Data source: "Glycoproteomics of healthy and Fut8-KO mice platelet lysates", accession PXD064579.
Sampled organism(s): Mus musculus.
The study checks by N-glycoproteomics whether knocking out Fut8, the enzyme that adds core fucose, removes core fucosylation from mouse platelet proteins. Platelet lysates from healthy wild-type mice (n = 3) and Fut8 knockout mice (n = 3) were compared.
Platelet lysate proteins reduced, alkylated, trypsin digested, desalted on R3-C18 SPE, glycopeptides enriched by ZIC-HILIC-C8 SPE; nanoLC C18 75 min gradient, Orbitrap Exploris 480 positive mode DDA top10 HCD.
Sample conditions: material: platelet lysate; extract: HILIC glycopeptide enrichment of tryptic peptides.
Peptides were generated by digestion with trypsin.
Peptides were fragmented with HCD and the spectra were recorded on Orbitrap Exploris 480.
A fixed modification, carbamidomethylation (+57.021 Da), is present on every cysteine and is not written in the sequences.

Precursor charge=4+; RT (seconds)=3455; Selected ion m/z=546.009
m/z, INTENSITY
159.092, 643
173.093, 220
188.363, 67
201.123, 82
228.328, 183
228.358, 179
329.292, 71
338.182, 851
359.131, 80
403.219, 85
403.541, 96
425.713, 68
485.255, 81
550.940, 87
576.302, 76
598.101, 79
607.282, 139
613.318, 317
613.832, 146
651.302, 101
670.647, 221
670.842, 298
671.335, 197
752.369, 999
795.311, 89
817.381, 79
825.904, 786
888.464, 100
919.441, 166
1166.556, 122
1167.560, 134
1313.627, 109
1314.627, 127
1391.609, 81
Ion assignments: 338.182 = y2; 485.255 = y7^2; 613.318 = y9^2; 670.842 = y10^2; 752.369 = y11^2; 825.904 = y12^2; 550.940 = y12^3; 651.302 = y14^3; 173.093 = b2; 817.381 = y12-NH3^2; 159.092 = imm(W)
Top hit: ATGDWFYDQKVNRFDYR
P(correct): 99%
Next best: none close
Elemental formula: C100H137N27O29; Bonds covered: 8 of 16; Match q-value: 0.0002; Species: Mus musculus; Order taken from the database: A1-T2, D4-W5, Q9-K10, V11-D15, Y16-R17